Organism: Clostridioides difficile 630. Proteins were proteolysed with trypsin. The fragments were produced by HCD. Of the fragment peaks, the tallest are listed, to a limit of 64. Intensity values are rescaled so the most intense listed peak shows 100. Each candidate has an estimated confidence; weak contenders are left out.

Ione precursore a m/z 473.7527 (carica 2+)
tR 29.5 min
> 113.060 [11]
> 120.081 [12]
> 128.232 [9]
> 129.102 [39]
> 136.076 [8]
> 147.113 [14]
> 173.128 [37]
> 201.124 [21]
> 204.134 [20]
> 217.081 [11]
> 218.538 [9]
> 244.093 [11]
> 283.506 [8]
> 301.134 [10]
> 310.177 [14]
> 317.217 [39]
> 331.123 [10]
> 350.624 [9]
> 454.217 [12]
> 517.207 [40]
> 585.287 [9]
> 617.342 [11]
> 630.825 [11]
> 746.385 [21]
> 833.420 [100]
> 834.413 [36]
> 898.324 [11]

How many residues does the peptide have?
Residues: 8.

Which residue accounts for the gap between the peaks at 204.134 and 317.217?
The interval measures 113.083 and matches leucine or isoleucine (L/I), residue mass 113.084.

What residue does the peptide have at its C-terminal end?
Lysine, i.e. K.

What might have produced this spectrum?
ISENWLGK (confidence 0.99)

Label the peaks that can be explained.
mz,ion
129.10,y1-H2O
147.11,y1
173.13,a2
201.12,b2
204.13,y2
217.08,int SE
244.09,int EN
317.22,y3
331.12,int SEN
517.21,int SENW
617.34,y5
746.39,y6
833.42,y7

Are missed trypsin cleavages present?
There are none.

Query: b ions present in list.
b2.

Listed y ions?
y1, y2, y3, y5, y6 and y7.